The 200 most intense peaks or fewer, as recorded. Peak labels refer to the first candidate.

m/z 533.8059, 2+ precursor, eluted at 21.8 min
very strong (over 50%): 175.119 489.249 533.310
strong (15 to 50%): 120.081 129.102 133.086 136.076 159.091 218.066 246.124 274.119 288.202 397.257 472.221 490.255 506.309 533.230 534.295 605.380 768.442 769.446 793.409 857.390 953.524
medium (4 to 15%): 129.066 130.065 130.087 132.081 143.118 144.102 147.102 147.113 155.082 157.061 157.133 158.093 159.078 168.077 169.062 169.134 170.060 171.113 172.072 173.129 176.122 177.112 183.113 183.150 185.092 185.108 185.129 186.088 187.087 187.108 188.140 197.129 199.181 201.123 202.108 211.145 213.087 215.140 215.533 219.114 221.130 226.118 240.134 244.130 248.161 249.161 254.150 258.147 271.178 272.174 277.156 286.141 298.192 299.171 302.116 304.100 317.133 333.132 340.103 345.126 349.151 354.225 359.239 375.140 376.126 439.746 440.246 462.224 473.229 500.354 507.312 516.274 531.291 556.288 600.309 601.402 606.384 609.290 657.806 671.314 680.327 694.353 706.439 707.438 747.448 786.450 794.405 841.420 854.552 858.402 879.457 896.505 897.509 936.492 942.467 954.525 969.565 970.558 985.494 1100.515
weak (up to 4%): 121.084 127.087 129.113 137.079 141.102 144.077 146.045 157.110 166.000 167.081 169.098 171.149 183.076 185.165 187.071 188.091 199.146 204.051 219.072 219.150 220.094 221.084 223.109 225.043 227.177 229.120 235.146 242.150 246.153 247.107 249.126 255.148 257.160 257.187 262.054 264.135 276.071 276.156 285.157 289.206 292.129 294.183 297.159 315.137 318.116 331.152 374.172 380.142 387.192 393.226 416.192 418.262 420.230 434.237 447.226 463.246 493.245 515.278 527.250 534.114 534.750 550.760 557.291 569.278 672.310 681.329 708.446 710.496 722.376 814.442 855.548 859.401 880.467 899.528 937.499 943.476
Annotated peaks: 175.119 [y1 +R], 288.202 [y2 +L], 359.239 [y3 +A], 506.309 [y4 +F], 605.380 [y5 +V], 768.442 [y6 +Y], 896.505 [y7 +Q], 953.524 [y8 +G], 171.113 [b2 +LG], 299.171 [b3 +Q], 157.110 [y1-H2O], 158.093 [y1-NH3], 936.492 [y8-NH3], 143.118 [a2], 271.178 [a3], 349.151 [int GQY], 120.081 [F immonium], 129.113 [R immonium], 136.076 [Y immonium], 121.084 [F immonium M+1], 137.079 [Y immonium M+1], 176.122 [y1 M+1], 289.206 [y2 M+1], 507.312 [y4 M+1], 606.384 [y5 M+1], 769.446 [y6 M+1], 897.509 [y7 M+1], 937.499 [y8-NH3 M+1], 954.525 [y8 M+1]
Hits: {"LGQYVFALR": "very high, 99%"}
Elemental formula: C51H79N13O12; Monoisotopic mass: 1065.5971 Da; Precursor mass error: +0.1 ppm; Bond coverage: 8 of 8; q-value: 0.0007; Order taken from the database: none

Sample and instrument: The proteins had been digested by trypsin. How were the spectra acquired? On Q Exactive HF, using HCD.